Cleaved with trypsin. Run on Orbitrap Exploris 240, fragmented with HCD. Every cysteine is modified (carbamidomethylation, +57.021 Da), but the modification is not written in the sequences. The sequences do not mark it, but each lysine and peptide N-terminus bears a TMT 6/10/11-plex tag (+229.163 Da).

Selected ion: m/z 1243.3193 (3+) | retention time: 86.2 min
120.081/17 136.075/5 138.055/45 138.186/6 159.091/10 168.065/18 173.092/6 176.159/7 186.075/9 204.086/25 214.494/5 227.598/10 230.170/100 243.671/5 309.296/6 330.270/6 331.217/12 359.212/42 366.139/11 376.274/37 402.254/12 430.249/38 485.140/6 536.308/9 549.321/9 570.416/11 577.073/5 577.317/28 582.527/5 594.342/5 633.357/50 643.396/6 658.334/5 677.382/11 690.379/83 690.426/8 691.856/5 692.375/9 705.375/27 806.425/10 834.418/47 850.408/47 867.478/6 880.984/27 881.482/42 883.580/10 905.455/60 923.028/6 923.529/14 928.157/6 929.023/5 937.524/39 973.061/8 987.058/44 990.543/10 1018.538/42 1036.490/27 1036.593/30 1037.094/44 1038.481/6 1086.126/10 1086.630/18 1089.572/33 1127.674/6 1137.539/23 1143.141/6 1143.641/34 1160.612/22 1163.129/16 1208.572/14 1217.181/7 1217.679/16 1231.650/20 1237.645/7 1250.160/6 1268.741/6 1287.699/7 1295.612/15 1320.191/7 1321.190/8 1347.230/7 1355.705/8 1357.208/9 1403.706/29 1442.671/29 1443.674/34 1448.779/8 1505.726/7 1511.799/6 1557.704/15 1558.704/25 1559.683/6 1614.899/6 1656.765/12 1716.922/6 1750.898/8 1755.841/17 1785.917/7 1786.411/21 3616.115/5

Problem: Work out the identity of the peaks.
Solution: [(230.170, "cleaved tag"), (690.379, "y4"), (905.455, "b6"), (633.357, "y3"), (850.408, "y5"), (834.418, "b5"), (987.058, "b15++"), (1037.094, "b16++ isotope"), (359.212, "b1"), (1018.538, "b7"), (881.482, "b13++ isotope"), (937.524, "b14++"), (430.249, "b2"), (376.274, "y1"), (1143.641, "b18++"), (1443.674, "y10 isotope"), (1089.572, "b8"), (1036.593, "b16++"), (1442.671, "y10"), (1403.706, "b12"), (577.317, "b3"), (1036.490, "y6"), (705.375, "b4"), (880.984, "b13++"), (1558.704, "y11 isotope"), (1137.539, "y7"), (1160.612, "b9"), (1231.650, "b10"), (1086.630, "b17++ isotope"), (1755.841, "y13"), (120.081, "imm. F"), (1217.679, "b19++ isotope"), (1163.129, "y16++"), (1557.704, "y11"), (1295.612, "y9"), (1208.572, "y8"), (331.217, "a1"), (402.254, "a2"), (1656.765, "y12"), (677.382, "a4"), (570.416, "int(KLV)"), (990.543, "a7"), (806.425, "a5"), (159.091, "imm. W"), (1086.126, "b17++"), (549.321, "a3"), (536.308, "y2"), (1355.705, "y21++"), (1320.191, "y20++"), (1287.699, "b21-NH3++"), (1217.181, "b19++"), (1237.645, "precursor-NH3+++"), (643.396, "int(GDKL)"), (173.092, "int(AT)")]

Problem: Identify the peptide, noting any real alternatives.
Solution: EAFQEALAAAGDKLVVVDFSATWCGPCK - very high